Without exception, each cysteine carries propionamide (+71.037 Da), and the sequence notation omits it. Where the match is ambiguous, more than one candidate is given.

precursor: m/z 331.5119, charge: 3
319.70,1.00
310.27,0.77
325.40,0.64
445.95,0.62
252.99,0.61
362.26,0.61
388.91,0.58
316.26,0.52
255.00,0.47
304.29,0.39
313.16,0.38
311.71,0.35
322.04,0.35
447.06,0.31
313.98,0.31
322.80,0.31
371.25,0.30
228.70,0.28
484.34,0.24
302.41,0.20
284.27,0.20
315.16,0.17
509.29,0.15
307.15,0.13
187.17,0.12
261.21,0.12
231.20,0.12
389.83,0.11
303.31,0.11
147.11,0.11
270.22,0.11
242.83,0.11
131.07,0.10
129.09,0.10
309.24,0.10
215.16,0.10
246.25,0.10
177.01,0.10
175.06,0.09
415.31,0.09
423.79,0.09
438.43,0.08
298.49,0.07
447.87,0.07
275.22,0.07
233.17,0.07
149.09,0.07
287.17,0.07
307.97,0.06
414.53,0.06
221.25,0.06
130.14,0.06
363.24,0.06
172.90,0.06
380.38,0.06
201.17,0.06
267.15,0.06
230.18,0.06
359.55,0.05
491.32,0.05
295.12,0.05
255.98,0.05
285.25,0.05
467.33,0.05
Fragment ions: 147.11 is y1 +K, 275.22 is y2 +Q, 362.26 is y3 +S, 509.29 is y4 +M[Oxidation], 255.00 is y4^2+, 311.71 is y5^2+ +L, 371.25 is b3 +VRD, 484.34 is b4 +L, 242.83 is b4^2+, 316.26 is b5^2+ +M[Oxidation], 423.79 is b7^2+ +SQ, 363.24 is y3 isotope
Peptide candidates:
1) VRDLM[Oxidation]SQK, 99%
Monoisotopic mass: 991.5121 Da
Intensity explained: 24%
Backbone bonds with an ion: 5 of 7
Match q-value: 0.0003
Taxon: Clostridioides difficile

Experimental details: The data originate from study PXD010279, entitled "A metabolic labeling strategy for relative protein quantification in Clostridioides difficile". The sample originates from Clostridioides difficile 630. The study establishes 15N metabolic labeling for relative protein quantification in Clostridioides difficile 630Δerm. Cytosolic proteomes of cells grown in complex medium (BHI) and two minimal media (CDMM, CDCM), harvested in late exponential and early stationary phase in biological triplicates, were spiked with a 15N-labelled heavy standard and compared with label-free quantification (NSAF, LFQ). Sample conditions: strain: 630Δerm; material: cells; extract: cytosolic protein fraction; medium: brain heart infusion (BHI) complex medium; time: late exponential phase; internal standard: 15N-labelled cells grown on 15N-CDCM. The peptides result from digestion with trypsin. Instrument: LTQ Orbitrap Velos; fragmentation: CID. The fragment scans are low resolution (about ±0.5 m/z).